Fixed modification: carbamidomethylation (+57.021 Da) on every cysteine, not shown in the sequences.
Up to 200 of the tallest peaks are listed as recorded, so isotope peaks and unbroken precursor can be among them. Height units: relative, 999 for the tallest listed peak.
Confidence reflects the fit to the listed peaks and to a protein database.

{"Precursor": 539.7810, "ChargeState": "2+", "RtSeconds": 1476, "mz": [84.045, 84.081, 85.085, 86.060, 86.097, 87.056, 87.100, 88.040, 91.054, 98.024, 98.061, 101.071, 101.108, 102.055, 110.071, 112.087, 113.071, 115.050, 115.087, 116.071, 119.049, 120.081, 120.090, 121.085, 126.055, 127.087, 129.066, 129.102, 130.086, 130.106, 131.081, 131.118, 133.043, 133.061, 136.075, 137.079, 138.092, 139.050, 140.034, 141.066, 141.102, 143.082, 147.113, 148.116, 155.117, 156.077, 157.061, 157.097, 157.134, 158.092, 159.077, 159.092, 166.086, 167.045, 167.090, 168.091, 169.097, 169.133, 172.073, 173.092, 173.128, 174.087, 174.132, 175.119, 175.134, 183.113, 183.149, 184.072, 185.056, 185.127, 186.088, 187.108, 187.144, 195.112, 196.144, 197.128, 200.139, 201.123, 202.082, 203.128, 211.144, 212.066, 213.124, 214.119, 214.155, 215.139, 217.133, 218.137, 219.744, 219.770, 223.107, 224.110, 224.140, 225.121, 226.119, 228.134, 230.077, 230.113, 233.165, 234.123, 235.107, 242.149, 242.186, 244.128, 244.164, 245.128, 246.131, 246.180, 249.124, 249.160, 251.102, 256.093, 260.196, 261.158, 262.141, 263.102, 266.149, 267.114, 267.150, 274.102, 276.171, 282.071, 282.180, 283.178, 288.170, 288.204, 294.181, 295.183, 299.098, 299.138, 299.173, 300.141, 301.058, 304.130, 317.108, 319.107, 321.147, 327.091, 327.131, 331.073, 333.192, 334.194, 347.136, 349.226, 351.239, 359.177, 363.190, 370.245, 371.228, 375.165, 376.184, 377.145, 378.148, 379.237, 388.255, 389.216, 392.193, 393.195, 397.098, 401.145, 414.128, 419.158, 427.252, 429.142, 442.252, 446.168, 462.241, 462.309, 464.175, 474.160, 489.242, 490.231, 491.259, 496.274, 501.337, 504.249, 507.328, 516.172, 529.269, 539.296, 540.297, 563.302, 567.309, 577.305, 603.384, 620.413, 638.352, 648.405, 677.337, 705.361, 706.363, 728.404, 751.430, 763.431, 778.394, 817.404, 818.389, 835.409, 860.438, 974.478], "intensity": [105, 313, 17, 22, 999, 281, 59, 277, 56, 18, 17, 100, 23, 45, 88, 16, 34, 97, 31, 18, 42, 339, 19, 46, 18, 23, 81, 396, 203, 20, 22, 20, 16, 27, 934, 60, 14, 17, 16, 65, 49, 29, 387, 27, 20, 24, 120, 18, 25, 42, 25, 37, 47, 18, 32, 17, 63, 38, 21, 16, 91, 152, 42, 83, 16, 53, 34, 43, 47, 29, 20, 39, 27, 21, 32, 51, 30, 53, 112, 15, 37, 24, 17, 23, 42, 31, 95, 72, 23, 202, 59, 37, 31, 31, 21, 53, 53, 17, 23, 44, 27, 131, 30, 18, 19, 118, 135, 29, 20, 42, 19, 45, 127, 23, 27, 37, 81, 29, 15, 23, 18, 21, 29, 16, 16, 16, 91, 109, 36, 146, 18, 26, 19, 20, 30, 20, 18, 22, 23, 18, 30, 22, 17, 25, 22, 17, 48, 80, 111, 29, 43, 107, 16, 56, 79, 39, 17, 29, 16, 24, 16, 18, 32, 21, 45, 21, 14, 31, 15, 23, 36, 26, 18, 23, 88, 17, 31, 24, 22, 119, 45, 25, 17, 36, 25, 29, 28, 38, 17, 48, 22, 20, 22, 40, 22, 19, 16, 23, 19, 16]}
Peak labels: 147.113 is y(1) | 260.196 is y(2) | 388.255 is y(3) | 501.337 is y(4) | 648.405 is y(5) | 763.431 is y(6) | 202.082 is b(2) | 129.102 is y(1)-H2O | 130.086 is y(1)-NH3 | 242.186 is y(2)-H2O | 370.245 is y(3)-H2O | 371.228 is y(3)-NH3 | 184.072 is b(2)-H2O | 185.056 is b(2)-NH3 | 299.098 is b(3)-NH3 | 414.128 is b(4)-NH3 | 87.056 is a(1) | 174.087 is a(2) | 317.108 is int(SND) | 376.184 is int(DFI) | 377.145 is int(NDF) | 389.216 is int(FIQ) | 464.175 is int(SNDF) | 490.231 is int(NDFI) | 84.045 is imm(Q-NH3) | 84.081 is imm(K-NH3) | 86.097 is imm(L/I) | 88.040 is imm(D) | 101.071 is imm(Q) | 101.108 is imm(K) | 120.081 is imm(F) | 85.085 is imm(K-NH3) isotope | 87.100 is imm(L/I) isotope | 121.085 is imm(F) isotope | 130.106 is y(1)-H2O isotope | 148.116 is y(1) isotope | 378.148 is int(NDF) isotope
Best hit: NSNDFIQIK 0.99
Modified residues: none
Chemical formula: C47H75N13O16
Monoisotopic mass: 1077.5455 Da
Matched intensity: 42%
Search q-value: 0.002
From protein: acetate--CoA ligase (PF3D7_0627800, C6KTB4)
Observed mass: 1077.547 Da

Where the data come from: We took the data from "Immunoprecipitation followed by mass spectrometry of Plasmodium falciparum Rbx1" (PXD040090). Sample organism: Plasmodium falciparum 3D7. The proteins had been digested by trypsin. Data were collected with HCD fragmentation on Q Exactive HF.